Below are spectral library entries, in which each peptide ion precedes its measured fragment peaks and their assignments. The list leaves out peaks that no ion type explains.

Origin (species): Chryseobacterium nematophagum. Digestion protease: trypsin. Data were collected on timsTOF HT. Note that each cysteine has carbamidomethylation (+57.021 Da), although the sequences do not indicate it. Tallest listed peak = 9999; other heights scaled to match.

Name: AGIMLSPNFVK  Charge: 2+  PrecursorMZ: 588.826
359.170, int 1002 internal PNF
373.190, int 671 b4
393.252, int 453 y3
446.205, int 543 internal SPNF
458.283, int 449 a5
486.269, int 293 b5
604.347, int 5097 y5
673.370, int 577 y6-H2O
691.377, int 9999 y6
786.454, int 721 y7-H2O
804.464, int 7558 y7
918.489, int 286 y8-NH3
935.504, int 7895 y8
1105.605, int 370 y10
Match probability: 0.99